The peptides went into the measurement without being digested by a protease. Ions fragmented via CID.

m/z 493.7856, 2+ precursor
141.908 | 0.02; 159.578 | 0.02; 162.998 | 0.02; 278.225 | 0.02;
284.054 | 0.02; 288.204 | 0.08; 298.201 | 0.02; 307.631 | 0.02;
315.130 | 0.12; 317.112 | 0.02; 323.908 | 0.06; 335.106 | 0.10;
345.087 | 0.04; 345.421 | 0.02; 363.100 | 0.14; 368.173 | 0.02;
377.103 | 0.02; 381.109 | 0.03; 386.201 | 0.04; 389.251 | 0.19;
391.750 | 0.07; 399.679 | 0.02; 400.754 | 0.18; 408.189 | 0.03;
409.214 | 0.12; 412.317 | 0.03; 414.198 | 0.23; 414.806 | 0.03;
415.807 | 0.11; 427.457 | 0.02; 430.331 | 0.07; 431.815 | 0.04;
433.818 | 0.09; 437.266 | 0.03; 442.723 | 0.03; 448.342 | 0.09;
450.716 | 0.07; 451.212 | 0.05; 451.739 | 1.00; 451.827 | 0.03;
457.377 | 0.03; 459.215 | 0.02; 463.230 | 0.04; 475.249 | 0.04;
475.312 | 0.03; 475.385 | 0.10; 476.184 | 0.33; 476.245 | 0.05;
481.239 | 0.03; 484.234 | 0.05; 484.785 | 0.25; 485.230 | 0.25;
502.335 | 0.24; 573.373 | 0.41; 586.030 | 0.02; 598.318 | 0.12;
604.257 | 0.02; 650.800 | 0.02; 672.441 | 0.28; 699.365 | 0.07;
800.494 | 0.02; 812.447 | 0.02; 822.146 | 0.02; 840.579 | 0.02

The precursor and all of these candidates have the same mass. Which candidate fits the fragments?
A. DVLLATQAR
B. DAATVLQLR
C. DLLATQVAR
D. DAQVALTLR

DAQVALTLR, option D. Matched b and y ions: 1 for A, 5 for B, 1 for C and 13 for D.

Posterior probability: 0.99
Assignments: 573.373 [y5], 672.441 [y6], 484.785 [parent-H2O^2], 485.230 [b5], 502.335 [y4], 414.198 [b4], 389.251 [y3], 400.754 [y7^2], 598.318 [b6], 315.130 [b3], 288.204 [y2], 391.750 [y7-H2O^2], 699.365 [b7], 386.201 [a4], 800.494 [y7], 812.447 [b8]